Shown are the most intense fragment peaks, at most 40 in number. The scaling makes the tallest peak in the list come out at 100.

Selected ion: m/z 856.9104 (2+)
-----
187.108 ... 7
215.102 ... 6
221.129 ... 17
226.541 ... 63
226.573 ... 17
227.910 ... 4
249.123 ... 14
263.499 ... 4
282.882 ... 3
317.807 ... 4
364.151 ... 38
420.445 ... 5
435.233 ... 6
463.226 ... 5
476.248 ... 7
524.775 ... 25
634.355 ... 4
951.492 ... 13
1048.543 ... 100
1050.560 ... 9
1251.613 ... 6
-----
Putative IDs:
  TFDVSDPPSGTTYLGR [probable, 90%]
Mods: none
Monoisotopic mass: 1711.8053 Da
Precursor mass error: +0.5 ppm
Share of listed intensity explained: 63%
Cleavages seen: 4 of 15
Protein: LAG1-DNAbind-domain-containing protein (FOMPIDRAFT_136788, S8FV28)
Position in protein: 309-324
Neutral mass: 1711.806 Da
Order taken from the database: T1-F2, V4-D6, P8-R16
Fragment ions:
-----
187.108 ... 7 int. VS
215.102 ... 6 int. DV
221.129 ... 17 a2
226.541 ... 63 unassigned
226.573 ... 17 unassigned
227.910 ... 4 unassigned
249.123 ... 14 b2
263.499 ... 4 unassigned
282.882 ... 3 unassigned
317.807 ... 4 unassigned
364.151 ... 38 b3
420.445 ... 5 unassigned
435.233 ... 6 unassigned
463.226 ... 5 unassigned
476.248 ... 7 y9++
524.775 ... 25 y10++
634.355 ... 4 unassigned
951.492 ... 13 y9
1048.543 ... 100 y10
1050.560 ... 9 unassigned
1251.613 ... 6 unassigned
-----

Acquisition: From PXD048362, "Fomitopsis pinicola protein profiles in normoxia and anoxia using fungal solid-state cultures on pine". The sample derives from Fomitopsis pinicola. Proteolytic enzyme: trypsin. Note that the instrument was Orbitrap Exploris 480.